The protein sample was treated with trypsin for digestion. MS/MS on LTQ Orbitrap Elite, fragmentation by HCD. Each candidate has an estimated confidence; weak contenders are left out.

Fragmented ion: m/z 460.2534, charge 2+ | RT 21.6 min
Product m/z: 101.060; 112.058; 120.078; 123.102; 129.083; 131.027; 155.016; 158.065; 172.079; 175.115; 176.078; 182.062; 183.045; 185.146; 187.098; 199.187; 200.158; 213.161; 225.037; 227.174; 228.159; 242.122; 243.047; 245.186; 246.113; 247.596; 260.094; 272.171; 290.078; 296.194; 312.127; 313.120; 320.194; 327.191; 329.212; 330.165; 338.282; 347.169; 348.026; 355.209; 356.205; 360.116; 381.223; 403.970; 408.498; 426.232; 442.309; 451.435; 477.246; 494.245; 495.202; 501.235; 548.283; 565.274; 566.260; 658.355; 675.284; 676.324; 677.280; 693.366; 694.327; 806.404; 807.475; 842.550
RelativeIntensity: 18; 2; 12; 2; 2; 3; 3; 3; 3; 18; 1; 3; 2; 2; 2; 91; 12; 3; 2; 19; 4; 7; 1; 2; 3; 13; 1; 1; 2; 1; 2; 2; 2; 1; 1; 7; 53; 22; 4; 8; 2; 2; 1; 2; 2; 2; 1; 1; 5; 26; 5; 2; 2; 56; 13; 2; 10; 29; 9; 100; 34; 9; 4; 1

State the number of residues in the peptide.
It contains 8 residues.

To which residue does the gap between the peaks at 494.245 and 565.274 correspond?
The spacing comes out at 71.029. That corresponds to alanine (A), residue mass 71.037.

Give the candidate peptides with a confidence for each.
{"LIQAFGDR": "confident"}

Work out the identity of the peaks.
imm(F) = 120.08, y1 = 175.12, a2 = 199.19, b2 = 227.17, y3 = 347.17, y4 = 494.25, y5 = 565.27, y6-NH3 = 676.32, y7 = 806.40

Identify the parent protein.
Hydrogenase accessory protein HypB (Ccel_3363, B8I1L7, Ruminiclostridium cellulolyticum), residues 49 to 56.

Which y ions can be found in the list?
y1, y3, y4, y5 and y7.

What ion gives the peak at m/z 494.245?
m/z 494.245 corresponds to y4, i.e. the last 4 residues (FGDR), charge 1+.